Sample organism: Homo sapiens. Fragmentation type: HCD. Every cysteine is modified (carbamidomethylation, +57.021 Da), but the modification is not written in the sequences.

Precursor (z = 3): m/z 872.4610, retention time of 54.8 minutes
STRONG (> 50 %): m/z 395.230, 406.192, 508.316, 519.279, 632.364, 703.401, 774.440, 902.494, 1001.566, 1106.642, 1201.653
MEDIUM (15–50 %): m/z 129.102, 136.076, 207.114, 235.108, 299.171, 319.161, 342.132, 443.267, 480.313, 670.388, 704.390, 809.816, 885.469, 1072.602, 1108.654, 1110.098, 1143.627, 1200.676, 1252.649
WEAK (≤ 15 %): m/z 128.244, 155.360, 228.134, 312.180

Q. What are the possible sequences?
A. LNKSINPDEAVAYGAAVQAAILSGDK - secure

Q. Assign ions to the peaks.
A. 902.49 is y9, 1001.57 is y10, 774.44 is y8, 406.19 is y4, 632.36 is y6, 703.40 is y7, 519.28 is y5, 1072.60 is y11, 1200.68 is y13, 207.11 is int. AY-CO, 319.16 is y3, 1143.63 is y12, 136.08 is Y immonium, 299.17 is int. AVQ, 670.39 is b6, 885.47 is y9-NH3, 1252.65 is b12, 235.11 is int. AY, 129.10 is y1-H2O, 342.13 is int. PDE, 443.27 is b4, 228.13 is b2

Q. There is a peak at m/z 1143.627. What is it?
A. m/z 1143.627 is identified as y12, representing the last 12 residues (AAVQAAILSGDK), charge 1+.